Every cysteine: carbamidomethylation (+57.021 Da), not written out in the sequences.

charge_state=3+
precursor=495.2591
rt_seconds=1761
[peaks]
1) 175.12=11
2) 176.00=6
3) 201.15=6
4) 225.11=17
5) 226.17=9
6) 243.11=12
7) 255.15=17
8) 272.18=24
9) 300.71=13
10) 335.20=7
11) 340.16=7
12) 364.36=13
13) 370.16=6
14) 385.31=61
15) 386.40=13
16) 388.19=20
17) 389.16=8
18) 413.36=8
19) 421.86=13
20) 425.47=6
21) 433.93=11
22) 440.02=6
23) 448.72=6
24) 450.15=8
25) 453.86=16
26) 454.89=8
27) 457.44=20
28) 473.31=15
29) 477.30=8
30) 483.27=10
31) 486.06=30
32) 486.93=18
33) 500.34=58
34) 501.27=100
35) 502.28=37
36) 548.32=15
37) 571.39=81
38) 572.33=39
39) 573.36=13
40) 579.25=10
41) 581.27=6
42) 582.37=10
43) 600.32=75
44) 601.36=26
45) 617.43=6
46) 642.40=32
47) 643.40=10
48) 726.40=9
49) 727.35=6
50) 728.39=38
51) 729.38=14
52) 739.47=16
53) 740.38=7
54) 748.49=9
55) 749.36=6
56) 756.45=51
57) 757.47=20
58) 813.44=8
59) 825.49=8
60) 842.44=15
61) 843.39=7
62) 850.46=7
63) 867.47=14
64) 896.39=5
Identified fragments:
175.12  y1
272.18  y2
385.31  y3
500.34  y4
571.39  y5
642.40  y6
756.45  y7
225.11  b2
388.19  b3
501.27  b4
600.32  b5
300.71  b5²⁺
728.39  b6
842.44  b7
421.86  b7²⁺
457.44  b8²⁺
255.15  y2-NH3
867.47  y8-NH3
433.93  y8-H2O²⁺
582.37  b5-H2O
825.49  b7-NH3
473.31  a4
386.40  y3 iso1
502.28  b4 iso1
572.33  y5 iso1
601.36  b5 iso1
643.40  y6 iso1
729.38  b6 iso1
757.47  y7 iso1
843.39  b7 iso1
Peptide: HSYLVQNAADIPR
Estimated confidence: 99%
Runners-up: none close
Monoisotopic mass: 1482.7579 Da | Precursor mass error: -1.7 ppm | Share of listed intensity explained: 73%

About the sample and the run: An anaerobic enrichment culture dominated by Acetobacterium wieringae (with a minor Comamonas sp.) was grown on H2/bicarbonate with or without isoprene to find proteins involved in isoprene reduction to methylbutene. Label-free comparative metaproteomics of replicate cultures from both conditions was combined with metagenome-assembled genomes. Experimental condition: organism: enrichment culture (Acetobacterium wieringae and Comamonas sp.); material: cells; medium: H2/bicarbonate minimal medium; treatment: isoprene; time: 10 days. Digestion of the proteins employed trypsin. Fragmentation was carried out by HCD, with Orbitrap Fusion Lumos as the instrument. Low-resolution MS/MS; allow 0.5 m/z on fragment masses.